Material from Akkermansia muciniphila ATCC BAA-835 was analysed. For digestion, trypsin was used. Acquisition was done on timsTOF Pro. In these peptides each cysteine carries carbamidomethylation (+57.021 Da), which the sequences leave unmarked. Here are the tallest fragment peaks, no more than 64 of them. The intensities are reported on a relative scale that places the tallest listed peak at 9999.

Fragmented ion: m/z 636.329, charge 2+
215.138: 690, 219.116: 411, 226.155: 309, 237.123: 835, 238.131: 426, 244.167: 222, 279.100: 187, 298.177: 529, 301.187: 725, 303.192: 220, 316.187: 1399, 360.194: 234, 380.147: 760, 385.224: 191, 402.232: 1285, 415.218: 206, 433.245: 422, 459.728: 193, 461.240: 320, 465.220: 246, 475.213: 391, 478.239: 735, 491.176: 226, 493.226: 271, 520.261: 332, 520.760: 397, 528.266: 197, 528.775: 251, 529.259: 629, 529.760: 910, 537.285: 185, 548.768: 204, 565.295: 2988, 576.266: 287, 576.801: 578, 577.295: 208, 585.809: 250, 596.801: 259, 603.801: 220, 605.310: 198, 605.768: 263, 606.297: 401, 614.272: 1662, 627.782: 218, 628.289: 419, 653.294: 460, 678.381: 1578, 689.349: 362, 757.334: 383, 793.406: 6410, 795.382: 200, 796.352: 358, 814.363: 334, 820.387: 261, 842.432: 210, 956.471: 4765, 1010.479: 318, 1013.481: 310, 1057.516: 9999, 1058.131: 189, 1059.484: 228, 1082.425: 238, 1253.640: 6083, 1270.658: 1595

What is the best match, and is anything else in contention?
TLTYDIYTGPK - 99%

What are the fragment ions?
215.138 (b2), 226.155 (y2-H2O), 244.167 (y2), 298.177 (b3-H2O), 301.187 (y3), 316.187 (b3), 380.147 (internal TYD), 402.232 (y4), 461.240 (b4-H2O), 493.226 (internal LTYD), 520.261 (y9-H2O²⁺), 520.760 (y9-H2O²⁺ M+1), 529.259 (y9²⁺), 565.295 (y5), 576.266 (b5-H2O), 576.801 (y10-H2O²⁺), 577.295 (y10-NH3²⁺), 585.809 (y10²⁺), 678.381 (y6), 689.349 (b6-H2O), 793.406 (y7), 956.471 (y8), 1010.479 (b9-H2O), 1057.516 (y9)

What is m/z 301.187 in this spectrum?
Peak at m/z 301.187, assigned y3: the last 3 residues (GPK), charge 1+.